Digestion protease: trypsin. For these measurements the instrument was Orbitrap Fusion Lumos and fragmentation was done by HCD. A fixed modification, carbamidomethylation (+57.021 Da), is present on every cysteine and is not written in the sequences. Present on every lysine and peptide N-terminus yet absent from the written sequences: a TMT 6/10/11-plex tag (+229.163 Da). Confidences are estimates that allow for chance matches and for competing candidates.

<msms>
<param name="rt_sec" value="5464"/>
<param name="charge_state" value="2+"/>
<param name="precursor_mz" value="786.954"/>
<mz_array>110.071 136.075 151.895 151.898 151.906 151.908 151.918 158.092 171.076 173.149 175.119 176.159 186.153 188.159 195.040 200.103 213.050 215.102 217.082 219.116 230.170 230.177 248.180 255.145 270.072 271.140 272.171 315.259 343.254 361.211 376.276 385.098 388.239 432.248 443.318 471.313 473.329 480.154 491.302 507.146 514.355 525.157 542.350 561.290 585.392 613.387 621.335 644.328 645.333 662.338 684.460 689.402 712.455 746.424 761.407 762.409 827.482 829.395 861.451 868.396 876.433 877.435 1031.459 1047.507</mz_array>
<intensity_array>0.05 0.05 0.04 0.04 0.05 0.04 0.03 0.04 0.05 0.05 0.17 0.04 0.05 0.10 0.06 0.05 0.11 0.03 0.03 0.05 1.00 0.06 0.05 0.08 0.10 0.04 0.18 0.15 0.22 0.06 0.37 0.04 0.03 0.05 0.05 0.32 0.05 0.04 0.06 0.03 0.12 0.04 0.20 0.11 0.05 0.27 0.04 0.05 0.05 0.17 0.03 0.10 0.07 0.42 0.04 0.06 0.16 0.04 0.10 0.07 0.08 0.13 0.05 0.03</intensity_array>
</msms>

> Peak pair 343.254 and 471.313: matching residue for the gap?
The residue matching the gap of 128.059 is glutamine (Q), residue mass 128.059.

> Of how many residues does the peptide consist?
It contains 11 residues.

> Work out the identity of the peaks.
m/z 230.170: whole tag
m/z 271.140: int(QAA)
m/z 315.259: a1
m/z 343.254: b1
m/z 376.276: y1
m/z 443.318: a2
m/z 471.313: b2
m/z 491.302: y2
m/z 514.355: a3
m/z 542.350: b3
m/z 585.392: a4
m/z 613.387: b4
m/z 684.460: a5
m/z 689.402: y4
m/z 712.455: b5
m/z 746.424: y5
m/z 827.482: b6
m/z 861.451: y6

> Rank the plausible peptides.
LQAAVDGPTDK [99%]

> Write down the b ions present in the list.
b1, b2, b3, b4, b5 and b6.